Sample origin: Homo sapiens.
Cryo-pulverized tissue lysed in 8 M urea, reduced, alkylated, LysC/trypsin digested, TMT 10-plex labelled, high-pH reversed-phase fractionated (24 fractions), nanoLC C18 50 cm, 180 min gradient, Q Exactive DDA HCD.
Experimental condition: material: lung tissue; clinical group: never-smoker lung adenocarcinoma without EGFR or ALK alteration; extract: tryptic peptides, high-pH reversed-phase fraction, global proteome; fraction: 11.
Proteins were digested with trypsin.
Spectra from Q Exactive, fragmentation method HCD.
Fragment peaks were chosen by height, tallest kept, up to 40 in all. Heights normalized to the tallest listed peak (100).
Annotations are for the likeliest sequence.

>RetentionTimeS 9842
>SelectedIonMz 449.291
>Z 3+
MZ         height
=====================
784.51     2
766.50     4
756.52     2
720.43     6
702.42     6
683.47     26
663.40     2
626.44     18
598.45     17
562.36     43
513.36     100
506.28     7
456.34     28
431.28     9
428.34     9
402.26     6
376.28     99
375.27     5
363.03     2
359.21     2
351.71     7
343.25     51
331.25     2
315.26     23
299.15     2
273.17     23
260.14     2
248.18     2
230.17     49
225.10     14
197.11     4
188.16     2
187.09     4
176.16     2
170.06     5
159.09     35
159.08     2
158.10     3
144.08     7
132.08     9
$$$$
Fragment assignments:
159.08,int GT
159.09,imm(W)
230.17,cleaved tag
273.17,y2-NH3++
315.26,a1
343.25,b1
351.71,y4-H2O++
376.28,y1
428.34,a2
456.34,b2
513.36,b3
562.36,y2
598.45,a4
626.44,b4
663.40,y3
683.47,b5
702.42,y4-H2O
720.43,y4
756.52,a6
766.50,b6-H2O
784.51,b6
Sequence: [TMT6plex]-ILGLGTWK[TMT6plex] [likely, 65%]; or [TMT6plex]-LIGLGTWK[TMT6plex] [long shot, 35%]
Leucine and isoleucine cannot be told apart here.